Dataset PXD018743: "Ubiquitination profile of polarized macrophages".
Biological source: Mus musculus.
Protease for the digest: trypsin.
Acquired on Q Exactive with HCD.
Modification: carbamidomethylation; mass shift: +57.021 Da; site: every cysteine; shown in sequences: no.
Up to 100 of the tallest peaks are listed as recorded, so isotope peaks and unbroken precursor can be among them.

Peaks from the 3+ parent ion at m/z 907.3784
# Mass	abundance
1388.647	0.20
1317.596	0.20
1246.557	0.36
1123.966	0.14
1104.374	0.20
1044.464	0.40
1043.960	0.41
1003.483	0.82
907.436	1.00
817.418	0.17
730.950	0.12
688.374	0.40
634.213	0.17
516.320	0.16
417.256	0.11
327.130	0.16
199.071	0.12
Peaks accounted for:
y2 417.256
y3 516.320
y5 688.374
y6 817.418
y8 1003.483
y10 1246.557
y11 1317.596
y12 1388.647
y18^2+ 1043.960
y19^2+ 1123.966
b6 634.213
b10 1104.374
b4-H2O 327.130
y18^2+ isotope 1044.464
Plausible peptides:
1) AGSEECPEEDVEAADQGEEGDVK(+114.04)R [90%]
Mods: a diglycine remnant of ubiquitin on K23; Elemental formula: C106H166N32O50S; Theoretical neutral mass: 2719.1151 Da; Precursor mass error: -0.6 ppm; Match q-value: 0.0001; Source protein: Lysine-specific demethylase 4A (Kdm4a, Q8BW72); Residues: 364-387; Precursor neutral mass: 2719.113 Da; Stretches of unproven order: A1-E5, P7-D10, V11-E12, D15-Q16, G17-E18, G20-D21, K23-R24